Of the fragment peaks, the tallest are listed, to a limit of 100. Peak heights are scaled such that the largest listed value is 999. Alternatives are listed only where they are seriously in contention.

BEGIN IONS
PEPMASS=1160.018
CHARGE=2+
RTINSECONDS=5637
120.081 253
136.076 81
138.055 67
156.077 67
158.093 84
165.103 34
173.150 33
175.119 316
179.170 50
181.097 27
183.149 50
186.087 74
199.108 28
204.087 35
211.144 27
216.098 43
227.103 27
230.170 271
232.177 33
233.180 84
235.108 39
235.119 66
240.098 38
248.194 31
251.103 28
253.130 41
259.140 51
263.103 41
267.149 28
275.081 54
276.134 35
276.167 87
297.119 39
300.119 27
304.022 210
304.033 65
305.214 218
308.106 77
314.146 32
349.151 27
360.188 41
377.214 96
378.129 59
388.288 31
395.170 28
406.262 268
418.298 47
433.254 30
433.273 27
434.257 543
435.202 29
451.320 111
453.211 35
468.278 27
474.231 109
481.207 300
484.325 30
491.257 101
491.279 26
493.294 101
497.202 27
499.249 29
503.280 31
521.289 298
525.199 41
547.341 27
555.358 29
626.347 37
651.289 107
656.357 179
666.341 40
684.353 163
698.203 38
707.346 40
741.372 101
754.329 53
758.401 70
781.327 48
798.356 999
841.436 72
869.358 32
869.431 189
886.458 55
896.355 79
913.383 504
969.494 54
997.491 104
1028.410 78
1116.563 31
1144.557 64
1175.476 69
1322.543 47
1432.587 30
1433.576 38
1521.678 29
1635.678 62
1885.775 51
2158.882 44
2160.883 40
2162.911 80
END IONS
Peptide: [+304.2071]-ESYGQQFFDDFC[+57.0215]NTTR
How sure: 0.99
Calculated mass: 2318.0235 Da | Intensity explained: 70% | Backbone bonds with an ion: 15 of 15 | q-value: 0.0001 | Precursor neutral mass: 2318.021 Da | Order not shown by the fragments: none
Peak identities: imm(F) at 120.081, imm(Y) at 136.076, y(1)-NH3+ at 158.093, y(1)+ at 175.119, int. GQ at 186.087, int. NT at 216.098, int. FD-CO at 235.108, int. SY at 251.103, y(2)-NH3+ at 259.140, int. FD at 263.103, int. C[+57.0215]N at 275.081, int. QF at 276.134, y(2)+ at 276.167, whole tag at 305.214, int. FC[+57.0215] at 308.106, int. GQQ at 314.146, int. YGQ at 349.151, y(3)-NH3+ at 360.188, y(3)+ at 377.214, int. FDD at 378.129, a(1)+ at 406.262, b(1)+ at 434.257, y(4)-NH3+ at 474.231, y(4)+ at 491.257, a(2)+ at 493.294, b(2)-H2O+ at 503.280, b(2)+ at 521.289, int. FFDD at 525.199, y(5)+ at 651.289, a(3)+ at 656.357, b(3)-H2O+ at 666.341, b(3)+ at 684.353, b(4)+ at 741.372, y(6)-NH3+ at 781.327, y(6)+ at 798.356, a(5)+ at 841.436, b(5)+ at 869.431, y(7)-NH3+ at 896.355, y(7)+ at 913.383, a(6)+ at 969.494, b(6)+ at 997.491, y(8)+ at 1028.410, a(7)+ at 1116.563, b(7)+ at 1144.557, y(9)+ at 1175.476, y(10)+ at 1322.543, y(11)-H2O+ at 1432.587, y(11)-NH3+ at 1433.576, b(10)+ at 1521.678, y(13)+ at 1635.678, y(15)+ at 1885.775

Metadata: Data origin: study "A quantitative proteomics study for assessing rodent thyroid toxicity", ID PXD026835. In terms of species, the sample is from Rattus norvegicus. The sample: strain: Wistar (RjHan:WI), male; material: liver; fraction: 2. Enzyme: trypsin. Mass spectrometer: Q Exactive HF. Fragmentation method: HCD.